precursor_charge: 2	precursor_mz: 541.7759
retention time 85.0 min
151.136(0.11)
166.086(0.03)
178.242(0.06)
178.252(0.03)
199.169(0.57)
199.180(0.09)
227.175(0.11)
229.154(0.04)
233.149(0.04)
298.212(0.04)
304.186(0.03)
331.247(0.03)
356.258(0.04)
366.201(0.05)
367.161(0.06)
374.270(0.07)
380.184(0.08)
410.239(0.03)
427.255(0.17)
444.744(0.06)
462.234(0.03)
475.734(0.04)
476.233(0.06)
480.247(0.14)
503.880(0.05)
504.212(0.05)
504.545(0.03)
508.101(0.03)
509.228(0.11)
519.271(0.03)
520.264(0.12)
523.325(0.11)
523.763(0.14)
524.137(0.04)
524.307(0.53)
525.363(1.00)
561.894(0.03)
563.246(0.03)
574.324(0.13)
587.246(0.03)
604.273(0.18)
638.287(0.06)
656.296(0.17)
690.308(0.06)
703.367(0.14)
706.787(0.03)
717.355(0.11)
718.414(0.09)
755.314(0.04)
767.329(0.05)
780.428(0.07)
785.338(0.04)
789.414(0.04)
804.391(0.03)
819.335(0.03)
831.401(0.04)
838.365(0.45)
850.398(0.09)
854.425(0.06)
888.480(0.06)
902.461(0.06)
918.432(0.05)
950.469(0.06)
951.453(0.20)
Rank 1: ILAEFEM[+15.9949]TL
ID confidence: secure, 99%
Other candidates: -
Modified residues: oxidation on M7
Chemical formula: C49H79N9O16S
Calculated monoisotopic mass: 1081.5365 Da
Precursor error: +0.6 ppm
Matched intensity: 30%
Bond coverage: 7 of 8
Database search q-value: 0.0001
Residues the ladder does not order: none
Peaks accounted for: 838.37 -> y7-H2O; 951.45 -> b8; 656.30 -> y5; 427.26 -> b4; 703.37 -> b6; 574.32 -> b5; 509.23 -> y4; 227.18 -> b2; 199.18 -> a2; 850.40 -> b7; 380.18 -> y3; 638.29 -> y5-H2O; 767.33 -> y6-H2O; 298.21 -> b3; 785.34 -> y6; 233.15 -> y2
Further peaks fit a co-eluting peptide: NFDNILNSF (2+, m/z 542.26): 166.09 -> y1; 367.16 -> y3; 480.25 -> y4; 604.27 -> b5; 717.36 -> b6; 831.40 -> b7; 918.43 -> b8

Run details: The sample was obtained from Homo sapiens. Conditions of this sample: material: CD34-enriched hematopoietic progenitor cells from mobilized blood; clinical group: benign (no hematological malignancy); extract: HLA class I peptides (W6/32 immunoaffinity); method: nano-LC-MS/MS, Orbitrap Fusion Lumos, CID, positive. No protease was added before measurement. Ions fragmented via CID.